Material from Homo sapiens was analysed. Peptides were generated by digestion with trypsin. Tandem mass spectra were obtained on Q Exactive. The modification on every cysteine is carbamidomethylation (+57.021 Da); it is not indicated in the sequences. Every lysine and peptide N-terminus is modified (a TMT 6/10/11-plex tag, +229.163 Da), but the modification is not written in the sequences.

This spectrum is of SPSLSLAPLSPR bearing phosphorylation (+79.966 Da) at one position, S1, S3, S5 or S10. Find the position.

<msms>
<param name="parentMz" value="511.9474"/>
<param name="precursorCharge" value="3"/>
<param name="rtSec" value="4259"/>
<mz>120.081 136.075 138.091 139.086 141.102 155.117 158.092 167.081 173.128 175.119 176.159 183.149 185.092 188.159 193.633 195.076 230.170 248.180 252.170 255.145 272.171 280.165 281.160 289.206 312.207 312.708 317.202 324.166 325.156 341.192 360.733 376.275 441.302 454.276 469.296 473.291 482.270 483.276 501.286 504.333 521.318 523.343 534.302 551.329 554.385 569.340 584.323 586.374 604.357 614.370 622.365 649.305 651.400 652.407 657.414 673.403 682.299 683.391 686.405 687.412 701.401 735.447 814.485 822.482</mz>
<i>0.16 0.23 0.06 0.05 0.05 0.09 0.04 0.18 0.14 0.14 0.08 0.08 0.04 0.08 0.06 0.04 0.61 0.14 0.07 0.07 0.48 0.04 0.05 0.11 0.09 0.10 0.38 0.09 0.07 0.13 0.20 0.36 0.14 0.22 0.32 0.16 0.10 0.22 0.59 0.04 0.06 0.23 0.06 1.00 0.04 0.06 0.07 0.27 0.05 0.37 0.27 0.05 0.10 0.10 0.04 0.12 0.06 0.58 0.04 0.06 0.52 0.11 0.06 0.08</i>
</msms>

The residue carrying it is S10: SPSLSLAPLS[+79.9663]PR. ion(s): y5^2 at 325.156, b5 at 701.401 and b6 at 814.485 | fits: S10 | does not fit: S5. Placement on S10 fits b3 at 501.286, b4 at 614.370 and b5 at 701.401; placement on S3 does not. When tested against b1 at 317.202, b3 at 501.286 and b5 at 701.401, the placement at S10 holds and the placement at S1 does not.

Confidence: 99%
Assigned peaks:
ion	m/z
y1-17	158.092
int PS-18	167.081
y1	175.119
int PS	185.092
tag ion	230.170
y2-17	255.145
y2	272.171
a1	289.206
b1	317.202
y5^2	325.156
y3-98	341.192
y4-98	454.276
a3	473.291
b3-18	483.276
b3	501.286
y5-98	551.329
a4	586.374
b4	614.370
y6-98	622.365
y5	649.305
a5	673.403
b5-18	683.391
b5	701.401
y7-98	735.447
b6	814.485
y8-98	822.482